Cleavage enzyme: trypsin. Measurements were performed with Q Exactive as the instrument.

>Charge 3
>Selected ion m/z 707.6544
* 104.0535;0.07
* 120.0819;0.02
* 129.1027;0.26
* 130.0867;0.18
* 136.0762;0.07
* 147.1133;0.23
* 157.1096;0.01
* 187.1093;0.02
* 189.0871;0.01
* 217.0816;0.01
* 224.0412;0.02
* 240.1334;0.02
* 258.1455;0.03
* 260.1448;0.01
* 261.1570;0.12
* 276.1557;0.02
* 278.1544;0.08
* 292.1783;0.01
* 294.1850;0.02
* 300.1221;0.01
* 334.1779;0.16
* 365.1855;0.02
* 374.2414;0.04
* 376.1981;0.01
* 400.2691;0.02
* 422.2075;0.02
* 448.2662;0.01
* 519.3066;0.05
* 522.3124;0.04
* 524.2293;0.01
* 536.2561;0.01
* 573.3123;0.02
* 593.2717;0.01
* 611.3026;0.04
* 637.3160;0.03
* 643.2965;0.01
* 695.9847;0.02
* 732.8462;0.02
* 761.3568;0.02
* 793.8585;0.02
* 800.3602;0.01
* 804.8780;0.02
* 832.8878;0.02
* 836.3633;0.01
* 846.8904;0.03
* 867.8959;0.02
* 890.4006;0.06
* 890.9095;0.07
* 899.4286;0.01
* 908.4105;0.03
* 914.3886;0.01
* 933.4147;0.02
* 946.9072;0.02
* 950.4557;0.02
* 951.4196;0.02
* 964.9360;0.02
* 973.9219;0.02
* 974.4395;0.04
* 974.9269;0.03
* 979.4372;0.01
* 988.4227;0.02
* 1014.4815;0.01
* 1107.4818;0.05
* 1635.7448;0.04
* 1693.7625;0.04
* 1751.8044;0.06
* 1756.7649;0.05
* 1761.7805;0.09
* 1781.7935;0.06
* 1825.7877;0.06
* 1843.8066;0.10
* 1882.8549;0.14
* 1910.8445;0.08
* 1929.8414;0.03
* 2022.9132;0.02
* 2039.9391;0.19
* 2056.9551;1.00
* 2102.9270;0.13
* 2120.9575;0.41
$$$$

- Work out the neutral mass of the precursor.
  2119.941 Da, i.e. (m/z − 1.00728) × 3.

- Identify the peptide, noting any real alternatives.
  RYGM[Oxidation]IYVDRDNEGNGSMK, 99%

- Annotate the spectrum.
  104.0535 -> imm. M, 129.1027 -> y1-H2O, 130.0867 -> y1-NH3, 136.0762 -> imm. Y, 147.1133 -> y1, 260.1448 -> y2-H2O, 278.1544 -> y2, 292.1783 -> a2, 365.1855 -> y3, 422.2075 -> y4, 524.2293 -> b4, 536.2561 -> y5, 573.3123 -> b5-CH4SO, 593.2717 -> y6, 637.3160 -> b5, 643.2965 -> b10^2+, 800.3602 -> b6, 836.3633 -> y8, 899.4286 -> b7, 973.9219 -> y17-H2O^2+, 1014.4815 -> b8, 1107.4818 -> y10, 1635.7448 -> b14-CH4SO, 1756.7649 -> b15, 1825.7877 -> b16-H2O, 1843.8066 -> b16, 1910.8445 -> b17-CH4SO, 2120.9575 -> precursor

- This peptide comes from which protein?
  Aryl-phospho-beta-D-glucosidase BglA (bglA, P42973), residues 441 to 458.